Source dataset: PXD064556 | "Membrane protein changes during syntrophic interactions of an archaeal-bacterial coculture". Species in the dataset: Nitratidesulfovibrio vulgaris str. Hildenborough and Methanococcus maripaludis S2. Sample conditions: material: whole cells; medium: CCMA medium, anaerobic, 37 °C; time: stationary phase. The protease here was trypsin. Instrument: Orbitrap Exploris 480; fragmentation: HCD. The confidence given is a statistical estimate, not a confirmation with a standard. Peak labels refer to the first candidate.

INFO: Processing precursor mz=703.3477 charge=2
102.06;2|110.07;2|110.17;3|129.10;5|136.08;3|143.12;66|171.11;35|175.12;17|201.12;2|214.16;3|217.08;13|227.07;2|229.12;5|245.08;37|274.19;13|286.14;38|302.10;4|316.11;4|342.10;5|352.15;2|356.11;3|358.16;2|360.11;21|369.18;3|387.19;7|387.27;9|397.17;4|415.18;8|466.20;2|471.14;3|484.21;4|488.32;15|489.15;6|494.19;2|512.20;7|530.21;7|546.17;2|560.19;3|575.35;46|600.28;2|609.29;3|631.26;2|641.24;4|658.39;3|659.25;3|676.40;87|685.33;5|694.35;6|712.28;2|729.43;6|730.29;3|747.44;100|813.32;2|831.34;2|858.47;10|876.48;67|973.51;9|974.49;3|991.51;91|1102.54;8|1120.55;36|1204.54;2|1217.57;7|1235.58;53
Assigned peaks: immonium E (102.06), a2 (143.12), b2 (171.11), y1 (175.12), LD-CO internal (201.12), DE-CO internal (217.08), DE-H2O internal (227.07), LD internal (229.12), DE internal (245.08), y2 (274.19), b3 (286.14), DEA internal (316.11), DED-H2O internal (342.10), LDE internal (358.16), DED internal (360.11), a4 (387.19), y3 (387.27), b4-H2O (397.17), b4 (415.18), y4 (488.32), DEDE internal (489.15), b5-H2O (512.20), b5 (530.21), y5 (575.35), y11-H2O++ (609.29), a6 (631.26), b6-H2O (641.24), y6-H2O (658.39), b6 (659.25), y6 (676.40), b7-H2O (712.28), y7-H2O (729.43), b7 (730.29), y7 (747.44), b8 (831.34), y8-H2O (858.47), y8 (876.48), y9-H2O (973.51), y9 (991.51), y10-H2O (1102.54), y10 (1120.55), y11-H2O (1217.57), y11 (1235.58)
Putative IDs:
1) GLDEDEATSTIVR	near certain
Modifications: none
Elemental formula: C57H96N16O25
Theoretical neutral mass: 1404.6733 Da
Share of listed intensity explained: 93%
Protein match: SUF system FeS cluster assembly SufBD core domain-containing protein (DVU_1021, Q72DA8)
Location: 345-357
Taxon: Nitratidesulfovibrio vulgaris
Measured neutral mass: 1404.681 Da